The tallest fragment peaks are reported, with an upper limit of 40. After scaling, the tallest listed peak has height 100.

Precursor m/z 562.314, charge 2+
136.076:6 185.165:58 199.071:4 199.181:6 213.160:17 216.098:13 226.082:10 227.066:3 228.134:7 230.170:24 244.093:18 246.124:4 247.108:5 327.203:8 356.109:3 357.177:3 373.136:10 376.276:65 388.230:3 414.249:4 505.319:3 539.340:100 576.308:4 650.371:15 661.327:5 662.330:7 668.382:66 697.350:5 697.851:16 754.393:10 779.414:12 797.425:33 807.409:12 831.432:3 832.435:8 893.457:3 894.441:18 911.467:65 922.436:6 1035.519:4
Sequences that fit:
1. VINEEYK(+229.16) 99%
Molecular formula: C48[13C]4H83N10[15N]O16 | Monoisotopic mass: 1122.6124 Da | Bond coverage: 5 of 6 | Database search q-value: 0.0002
Matched peaks: 376.276 is y1 +K(+229.16), 539.340 is y2 +Y, 668.382 is y3 +E, 797.425 is y4 +E, 911.467 is y5 +N, 213.160 is b2 +VI, 327.203 is b3 +N, 650.371 is y3-H2O, 779.414 is y4-H2O, 893.457 is y5-H2O, 894.441 is y5-NH3, 185.165 is a2, 216.098 is internal NE-CO, 226.082 is internal NE-H2O, 228.134 is internal IN, 244.093 is internal NE, 357.177 is internal INE, 373.136 is internal NEE, 136.076 is imm(Y), 230.170 is tag ion

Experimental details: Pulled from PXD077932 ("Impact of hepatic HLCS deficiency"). The sample was obtained from Mus musculus. Protein cleavage by trypsin. Recorded with HCD fragmentation (instrument: Orbitrap Fusion Lumos).